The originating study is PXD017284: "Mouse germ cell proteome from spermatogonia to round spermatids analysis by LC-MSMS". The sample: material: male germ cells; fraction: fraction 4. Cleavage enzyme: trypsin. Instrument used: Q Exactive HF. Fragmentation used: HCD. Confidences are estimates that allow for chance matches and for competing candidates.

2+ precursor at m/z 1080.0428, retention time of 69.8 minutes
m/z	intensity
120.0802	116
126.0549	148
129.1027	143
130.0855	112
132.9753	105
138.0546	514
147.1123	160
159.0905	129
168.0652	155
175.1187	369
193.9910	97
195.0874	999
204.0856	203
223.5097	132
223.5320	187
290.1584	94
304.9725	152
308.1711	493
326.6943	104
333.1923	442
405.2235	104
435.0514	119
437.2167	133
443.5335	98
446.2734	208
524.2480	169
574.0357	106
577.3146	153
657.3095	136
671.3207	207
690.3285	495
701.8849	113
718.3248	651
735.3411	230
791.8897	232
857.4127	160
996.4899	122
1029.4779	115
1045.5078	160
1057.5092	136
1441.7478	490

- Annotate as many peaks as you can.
  195.0874 [b2]; 718.3248 [b7]; 690.3285 [a7]; 308.1711 [b3]; 1441.7478 [y11]; 333.1923 [y2]; 791.8897 [b14²⁺]; 735.3411 [b13²⁺]; 446.2734 [y3]; 671.3207 [b12²⁺]; 524.2480 [b5]; 147.1123 [y1]; 857.4127 [b15²⁺]; 577.3146 [y4]; 129.1027 [y1-H2O]; 1057.5092 [b10]; 437.2167 [b4]; 159.0905 [imm. W]; 120.0802 [imm. F]; 130.0855 [y1-NH3]; 290.1584 [b3-H2O]

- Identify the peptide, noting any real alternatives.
  GHLESGHPELFHQLMLWK (confidence 99%)

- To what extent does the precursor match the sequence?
  Theory gives m/z 1080.0464; the error is then -3.3 ppm.